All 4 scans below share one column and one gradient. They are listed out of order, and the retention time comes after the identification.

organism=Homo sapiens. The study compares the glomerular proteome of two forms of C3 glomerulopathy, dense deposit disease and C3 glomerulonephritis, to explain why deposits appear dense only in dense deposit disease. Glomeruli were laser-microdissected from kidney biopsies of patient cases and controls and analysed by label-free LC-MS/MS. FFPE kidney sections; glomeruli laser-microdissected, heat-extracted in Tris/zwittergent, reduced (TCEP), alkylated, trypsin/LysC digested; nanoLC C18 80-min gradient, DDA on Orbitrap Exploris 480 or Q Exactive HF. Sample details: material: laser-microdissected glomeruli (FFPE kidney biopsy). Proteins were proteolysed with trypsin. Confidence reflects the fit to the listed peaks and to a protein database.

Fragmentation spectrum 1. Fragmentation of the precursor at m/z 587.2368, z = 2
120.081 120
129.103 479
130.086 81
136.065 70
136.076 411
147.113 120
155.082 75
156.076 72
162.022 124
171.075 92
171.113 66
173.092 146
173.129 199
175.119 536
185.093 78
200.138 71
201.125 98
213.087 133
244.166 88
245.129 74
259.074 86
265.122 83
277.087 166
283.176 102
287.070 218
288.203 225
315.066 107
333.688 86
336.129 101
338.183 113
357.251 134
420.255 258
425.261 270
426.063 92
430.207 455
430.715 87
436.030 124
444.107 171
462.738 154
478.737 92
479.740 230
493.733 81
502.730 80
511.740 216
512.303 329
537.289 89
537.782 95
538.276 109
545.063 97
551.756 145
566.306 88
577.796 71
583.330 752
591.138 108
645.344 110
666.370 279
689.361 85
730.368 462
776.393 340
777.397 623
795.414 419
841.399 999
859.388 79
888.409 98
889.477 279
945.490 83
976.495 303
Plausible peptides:
* C[+47.9847]YEM[+15.9949]ASHLR: good
Assignments: 136.076 = immonium Y, 175.119 = y(1), 259.074 = internal-EM[+15.9949]-H2O, 277.087 = internal-EM[+15.9949], 287.070 = a(2), 288.203 = y(2), 315.066 = b(2), 338.183 = internal-SHL, 425.261 = y(3), 430.207 = y(7) 2+, 444.107 = b(3), 479.740 = y(8)-CH4SO 2+, 502.730 = y(8)-H2O 2+, 511.740 = y(8) 2+, 566.306 = y(5)-NH3, 583.330 = y(5), 591.138 = b(4), 666.370 = y(6)-CH4SO, 730.368 = y(6), 795.414 = y(7)-CH4SO, 841.399 = y(7)-H2O
RT: 15.6 min

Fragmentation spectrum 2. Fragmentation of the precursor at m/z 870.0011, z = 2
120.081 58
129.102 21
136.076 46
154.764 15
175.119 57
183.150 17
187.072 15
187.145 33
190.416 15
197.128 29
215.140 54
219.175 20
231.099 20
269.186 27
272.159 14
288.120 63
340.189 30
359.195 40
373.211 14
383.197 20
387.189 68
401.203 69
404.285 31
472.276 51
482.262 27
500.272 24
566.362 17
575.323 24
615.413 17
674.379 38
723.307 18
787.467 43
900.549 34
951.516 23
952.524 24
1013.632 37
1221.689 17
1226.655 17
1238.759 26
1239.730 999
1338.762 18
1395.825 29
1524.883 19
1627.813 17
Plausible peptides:
* ITEGVPQ[+0.9840]LLIVLTADR: firm
Assignments: 175.119 = y(1), 187.072 = internal-EG, 187.145 = a(2), 197.128 = b(2)-H2O, 215.140 = b(2), 231.099 = internal-TE, 288.120 = internal-TEG, 340.189 = internal-PQ[+0.9840]L, 373.211 = a(4), 383.197 = b(4)-H2O, 387.189 = internal-TEGV, 401.203 = b(4), 472.276 = a(5), 482.262 = b(5)-H2O, 500.272 = b(5), 575.323 = y(5), 674.379 = y(6), 787.467 = y(7), 900.549 = y(8), 952.524 = b(9), 1013.632 = y(9), 1239.730 = y(11), 1395.825 = y(13), 1524.883 = y(14)
RT: 86.0 min

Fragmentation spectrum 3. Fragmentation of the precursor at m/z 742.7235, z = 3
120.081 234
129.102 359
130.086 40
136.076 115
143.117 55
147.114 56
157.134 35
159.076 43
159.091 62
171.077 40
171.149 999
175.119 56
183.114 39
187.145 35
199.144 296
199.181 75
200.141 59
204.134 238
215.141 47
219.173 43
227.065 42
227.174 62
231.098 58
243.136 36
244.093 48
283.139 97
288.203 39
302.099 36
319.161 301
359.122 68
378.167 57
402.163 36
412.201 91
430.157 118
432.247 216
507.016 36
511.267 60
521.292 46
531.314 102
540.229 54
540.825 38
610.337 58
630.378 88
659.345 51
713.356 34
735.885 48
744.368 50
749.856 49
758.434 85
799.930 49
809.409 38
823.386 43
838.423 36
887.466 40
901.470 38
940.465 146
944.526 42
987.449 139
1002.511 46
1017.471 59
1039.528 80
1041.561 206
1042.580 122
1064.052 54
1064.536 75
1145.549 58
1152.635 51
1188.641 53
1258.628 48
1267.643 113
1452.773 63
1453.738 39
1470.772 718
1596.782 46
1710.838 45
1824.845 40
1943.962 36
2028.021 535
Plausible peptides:
* VVGGEDAKPGQFPWQVVLN[+0.9840]GK: firm
Assignments: 120.081 = immonium F, 129.102 = y(1)-H2O, 130.086 = y(1)-NH3, 147.114 = y(1), 159.091 = immonium W, 171.149 = a(2), 199.144 = b(2), 200.141 = internal-AK, 204.134 = y(2), 244.093 = internal-GGE, 283.139 = internal-PGQ, 302.099 = internal-GED, 319.161 = y(3), 359.122 = internal-GGED, 412.201 = internal-PWQ, 432.247 = y(4), 511.267 = internal-PWQV, 521.292 = y(9) 2+, 531.314 = y(5), 610.337 = internal-PWQVV, 630.378 = y(6), 735.885 = y(13) 2+, 758.434 = y(7), 799.930 = y(14) 2+, 944.526 = y(8), 1041.561 = y(9), 1064.052 = y(20) 2+, 1188.641 = y(10), 1453.738 = y(13)-NH3, 1470.772 = y(13), 1596.782 = b(15), 2028.021 = y(19)
RT: 59.9 min

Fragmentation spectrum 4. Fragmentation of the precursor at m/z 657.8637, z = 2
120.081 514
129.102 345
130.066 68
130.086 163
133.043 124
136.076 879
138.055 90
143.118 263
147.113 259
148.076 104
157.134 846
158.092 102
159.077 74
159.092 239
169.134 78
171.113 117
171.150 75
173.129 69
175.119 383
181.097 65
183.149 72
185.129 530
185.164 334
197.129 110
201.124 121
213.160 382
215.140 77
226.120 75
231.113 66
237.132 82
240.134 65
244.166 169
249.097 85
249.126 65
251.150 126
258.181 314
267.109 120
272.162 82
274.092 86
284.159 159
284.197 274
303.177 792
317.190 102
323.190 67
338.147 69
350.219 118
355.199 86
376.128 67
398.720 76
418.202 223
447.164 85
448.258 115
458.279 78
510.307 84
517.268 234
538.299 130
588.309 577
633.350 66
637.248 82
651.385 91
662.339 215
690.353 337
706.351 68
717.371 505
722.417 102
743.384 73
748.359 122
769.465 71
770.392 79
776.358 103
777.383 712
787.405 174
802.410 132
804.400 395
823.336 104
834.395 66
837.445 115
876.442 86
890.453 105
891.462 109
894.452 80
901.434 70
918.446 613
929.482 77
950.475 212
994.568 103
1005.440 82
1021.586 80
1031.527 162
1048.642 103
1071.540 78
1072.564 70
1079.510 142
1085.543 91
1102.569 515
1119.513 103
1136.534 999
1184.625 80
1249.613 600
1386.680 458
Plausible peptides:
* LVALNSPLSGGMR: firm
Assignments: 158.092 = y(1)-NH3, 175.119 = y(1), 185.164 = a(2), 213.160 = b(2), 284.197 = b(3), 717.371 = y(7), 804.400 = y(8), 918.446 = y(9), 1031.527 = y(10), 1085.543 = y(11)-NH3, 1102.569 = y(11)
RT: 45.8 min